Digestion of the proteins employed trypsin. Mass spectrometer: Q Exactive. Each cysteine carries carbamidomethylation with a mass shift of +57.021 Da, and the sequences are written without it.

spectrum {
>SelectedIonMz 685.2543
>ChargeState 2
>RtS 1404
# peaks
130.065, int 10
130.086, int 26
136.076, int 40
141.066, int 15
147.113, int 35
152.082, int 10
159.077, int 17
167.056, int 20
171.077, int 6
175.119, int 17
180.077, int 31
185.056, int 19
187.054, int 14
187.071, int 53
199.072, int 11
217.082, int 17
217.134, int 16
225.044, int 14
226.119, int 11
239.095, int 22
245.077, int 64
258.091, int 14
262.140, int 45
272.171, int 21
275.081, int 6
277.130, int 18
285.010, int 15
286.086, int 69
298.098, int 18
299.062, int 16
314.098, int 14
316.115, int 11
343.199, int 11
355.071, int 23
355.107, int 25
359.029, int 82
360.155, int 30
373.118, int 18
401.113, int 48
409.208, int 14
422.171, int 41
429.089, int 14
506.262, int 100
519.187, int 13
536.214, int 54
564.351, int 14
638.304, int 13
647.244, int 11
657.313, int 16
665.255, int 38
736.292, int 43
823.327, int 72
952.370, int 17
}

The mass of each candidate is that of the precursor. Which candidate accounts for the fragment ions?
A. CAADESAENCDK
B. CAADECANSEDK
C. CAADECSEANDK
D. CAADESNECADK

Choice A (CAADESAENCDK).

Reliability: near certain
Peak annotations: 130.086 y1-NH3, 147.113 y1, 262.140 y2, 316.115 internal ADE, 422.171 y3, 519.187 y4-NH3, 536.214 y4, 647.244 y5-H2O, 665.255 y5, 736.292 y6, 823.327 y7, 952.370 y8